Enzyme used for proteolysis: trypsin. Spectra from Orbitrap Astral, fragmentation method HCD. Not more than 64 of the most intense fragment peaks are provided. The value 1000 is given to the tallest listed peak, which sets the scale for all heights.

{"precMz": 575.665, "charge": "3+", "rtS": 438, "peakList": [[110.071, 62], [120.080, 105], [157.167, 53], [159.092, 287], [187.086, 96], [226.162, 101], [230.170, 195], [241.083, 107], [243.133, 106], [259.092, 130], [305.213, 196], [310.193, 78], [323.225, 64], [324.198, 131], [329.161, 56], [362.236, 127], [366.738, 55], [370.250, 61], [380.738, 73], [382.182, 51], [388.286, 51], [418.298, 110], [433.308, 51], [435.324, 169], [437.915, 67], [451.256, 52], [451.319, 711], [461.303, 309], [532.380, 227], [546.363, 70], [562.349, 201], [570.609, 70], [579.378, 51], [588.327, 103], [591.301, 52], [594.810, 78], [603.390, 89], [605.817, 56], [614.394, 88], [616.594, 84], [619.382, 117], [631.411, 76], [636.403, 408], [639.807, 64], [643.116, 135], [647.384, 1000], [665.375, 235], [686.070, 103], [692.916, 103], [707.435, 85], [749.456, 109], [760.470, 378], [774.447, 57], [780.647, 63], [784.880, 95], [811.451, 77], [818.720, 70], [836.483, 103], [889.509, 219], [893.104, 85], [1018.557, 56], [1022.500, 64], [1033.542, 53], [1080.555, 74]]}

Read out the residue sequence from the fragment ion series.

The precursor sits at m/z 575.665 with charge 3+, so the neutral mass is 1723.973 Da.

y ladder from the C-terminus, baseline water + proton = 19.018:
y1 451.319: +432.301 = K(+304.21)
y2 579.378: +128.059 = Q
y3 636.403: +57.025 = G
y4 707.435: +71.032 = A
y5 836.483: +129.048 = E
Beyond the last y ion, up to the whole peptide (MH+): 888.50 = a gap that this step does not resolve

The b ions, taken from the N-terminus, build up from a proton (1.007):
b1 362.236: +361.229 = G with the terminal +304.21
b2 461.303: +99.067 = V
b3 647.384: +186.081 = W
b4 760.470: +113.086 = L/I
b5 889.509: +129.039 = E
b6 1018.557: +129.048 = E

The match is the peptide [TMTpro]-GVWLEEAGQK[TMTpro]. Its calculated mass is 1723.975 Da. Telling L from I takes more than these masses.

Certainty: very strong
Ions assigned: 647.38 (b3), 451.32 (y1), 636.40 (y3), 760.47 (b4), 461.30 (b2), 159.09 (imm(W)), 889.51 (b5), 562.35 (y2-17), 305.21 (tag ion), 259.09 (EE internal), 362.24 (b1), 619.38 (a3), 241.08 (EE-18 internal), 243.13 (LE internal), 836.48 (y5), 226.16 (y1^2), 707.44 (y4), 310.19 (y3-17^2), 1018.56 (b6), 579.38 (y2), 433.31 (a2)